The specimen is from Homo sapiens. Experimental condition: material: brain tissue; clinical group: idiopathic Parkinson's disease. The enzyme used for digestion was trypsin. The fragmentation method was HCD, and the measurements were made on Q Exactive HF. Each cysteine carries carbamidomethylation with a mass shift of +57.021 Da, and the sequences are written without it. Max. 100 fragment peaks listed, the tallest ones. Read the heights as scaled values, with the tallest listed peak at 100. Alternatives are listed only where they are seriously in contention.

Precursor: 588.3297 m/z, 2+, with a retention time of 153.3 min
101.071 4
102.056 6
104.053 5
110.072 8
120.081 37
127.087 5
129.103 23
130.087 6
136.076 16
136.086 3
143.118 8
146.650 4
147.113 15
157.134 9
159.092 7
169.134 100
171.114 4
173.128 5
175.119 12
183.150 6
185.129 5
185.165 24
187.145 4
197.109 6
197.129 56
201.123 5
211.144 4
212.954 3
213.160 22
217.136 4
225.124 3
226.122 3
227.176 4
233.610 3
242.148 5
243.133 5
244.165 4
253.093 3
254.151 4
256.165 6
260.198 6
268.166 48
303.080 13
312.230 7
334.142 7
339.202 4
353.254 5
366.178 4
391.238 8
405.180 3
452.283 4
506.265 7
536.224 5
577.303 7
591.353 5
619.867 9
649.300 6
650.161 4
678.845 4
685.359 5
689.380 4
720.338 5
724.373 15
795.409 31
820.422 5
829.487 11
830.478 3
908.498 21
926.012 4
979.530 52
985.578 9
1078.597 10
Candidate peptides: {"PVAIAFADMLK": "very strong"}
Chemical formula: C55H90N12O14S; Matched intensity: 63%; Source protein: Tropomodulin-2 (TMOD2, Q9NZR1); Location: 241-251; Taxon: Homo sapiens; Neutral mass: 1174.645 Da; Termini: one end was not made by the enzyme
Fragment annotation:
* 147.11 = y1
* 260.20 = y2
* 391.24 = y3
* 506.27 = y4
* 577.30 = y5
* 724.37 = y6
* 795.41 = y7
* 908.50 = y8
* 979.53 = y9
* 1078.60 = y10
* 197.13 = b2
* 268.17 = b3
* 452.28 = b5
* 129.10 = y1-H2O
* 130.09 = y1-NH3
* 169.13 = a2
* 143.12 = int VA-CO
* 157.13 = int AI-CO
* 171.11 = int VA
* 185.13 = int AI
* 256.17 = int AIA
* 334.14 = int FAD
* 405.18 = int AFAD
* 104.05 = immonium M
* 120.08 = immonium F